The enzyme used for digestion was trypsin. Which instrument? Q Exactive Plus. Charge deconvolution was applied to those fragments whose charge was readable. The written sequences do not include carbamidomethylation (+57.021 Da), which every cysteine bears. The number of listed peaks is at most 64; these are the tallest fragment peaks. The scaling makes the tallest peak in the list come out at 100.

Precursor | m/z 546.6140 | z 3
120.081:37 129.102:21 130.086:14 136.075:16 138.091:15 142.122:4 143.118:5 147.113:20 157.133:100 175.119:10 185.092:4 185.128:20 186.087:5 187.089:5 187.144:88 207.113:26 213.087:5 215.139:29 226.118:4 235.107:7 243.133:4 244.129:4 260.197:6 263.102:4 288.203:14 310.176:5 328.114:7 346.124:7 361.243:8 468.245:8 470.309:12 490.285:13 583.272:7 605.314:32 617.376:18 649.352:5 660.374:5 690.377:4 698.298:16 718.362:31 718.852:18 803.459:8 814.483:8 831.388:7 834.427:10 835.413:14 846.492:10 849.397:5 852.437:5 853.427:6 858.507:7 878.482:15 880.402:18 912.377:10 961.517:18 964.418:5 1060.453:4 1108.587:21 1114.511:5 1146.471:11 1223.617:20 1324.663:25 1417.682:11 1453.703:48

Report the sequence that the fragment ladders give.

The precursor's neutral mass is 1636.820 Da, given m/z 546.6140 and charge 3+.

The y-ion series, read from the C-terminus, with a start of 19.018 (water plus a proton):
y1 147.113: +128.095 = K
y2 260.197: +113.084 = L/I
y3 361.243: +101.046 = T
y4 490.285: +129.042 = E
y5 605.314: +115.029 = perhaps D
y7 846.492: +241.178 = perhaps K + L/I (order unknown)
y8 961.517: +115.025 = D
y9 1108.587: +147.070 = F
y10 1223.617: +115.030 = D
y11 1324.663: +101.046 = T
y12 1453.703: +129.040 = E
Final y -> MH+: 184.12 = perhaps A + L/I (order unknown)

Reading, N- to C-terminus: [gap 184.12]ETDFD[gap 241.178][gap 115.029]ETLK (unresolved stretches are given as masses). L is written for L/I.

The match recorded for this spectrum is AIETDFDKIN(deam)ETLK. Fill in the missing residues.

184.12 = AI (calculated 184.121)
241.178 = KI (calculated 241.179)
115.029 = N(deam) (calculated 115.027)
Calculated mass 1636.820 Da; observed 1636.820 Da.

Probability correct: 99%
Fragment ions: 147.11 (y1) | 260.20 (y2) | 361.24 (y3) | 490.29 (y4) | 605.31 (y5) | 846.49 (y7) | 961.52 (y8) | 1108.59 (y9) | 1223.62 (y10) | 1324.66 (y11) | 1453.70 (y12) | 185.13 (b2) | 129.10 (y1-H2O) | 130.09 (y1-NH3) | 157.13 (a2) | 187.14 (internal TL-CO) | 215.14 (internal TL) | 235.11 (internal DF-CO) | 243.13 (internal IE) | 244.13 (internal DK) | 263.10 (internal DF) | 328.11 (internal ETD-H2O) | 346.12 (internal ETD) | 120.08 (imm. F)